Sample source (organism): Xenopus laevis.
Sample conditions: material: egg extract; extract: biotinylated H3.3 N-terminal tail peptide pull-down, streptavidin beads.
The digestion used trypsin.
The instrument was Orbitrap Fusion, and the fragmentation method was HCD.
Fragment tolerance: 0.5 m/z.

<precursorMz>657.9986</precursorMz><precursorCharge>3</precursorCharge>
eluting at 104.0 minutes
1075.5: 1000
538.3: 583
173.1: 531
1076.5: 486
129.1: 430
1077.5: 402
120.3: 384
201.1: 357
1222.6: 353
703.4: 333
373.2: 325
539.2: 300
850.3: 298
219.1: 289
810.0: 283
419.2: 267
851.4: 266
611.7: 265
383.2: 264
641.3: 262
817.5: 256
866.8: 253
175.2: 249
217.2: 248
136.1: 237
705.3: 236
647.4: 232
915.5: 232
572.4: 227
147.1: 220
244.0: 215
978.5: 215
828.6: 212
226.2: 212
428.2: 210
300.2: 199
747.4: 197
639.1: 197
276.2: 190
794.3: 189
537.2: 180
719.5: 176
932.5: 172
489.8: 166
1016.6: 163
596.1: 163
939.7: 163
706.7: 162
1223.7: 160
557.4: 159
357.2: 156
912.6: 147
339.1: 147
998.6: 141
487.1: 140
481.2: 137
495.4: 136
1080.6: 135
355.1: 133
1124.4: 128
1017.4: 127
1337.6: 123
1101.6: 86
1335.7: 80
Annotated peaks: 120.3 -> imm F, 173.1 -> a2, 175.2 -> y1, 201.1 -> b2, 489.8 -> y7++, 538.3 -> y8++, 572.4 -> y4, 611.7 -> y9++, 703.4 -> y5, 850.3 -> y6, 978.5 -> y7, 1075.5 -> y8, 1076.5 -> y8 M+1, 1222.6 -> y9, 1223.7 -> y9 M+1, 1335.7 -> y10
Best match: LSDSFSLFPQFMFHLR [99%]
Elemental formula: C94H134N22O23S | Monoisotopic mass: 1970.9713 Da | Intensity explained: 36% | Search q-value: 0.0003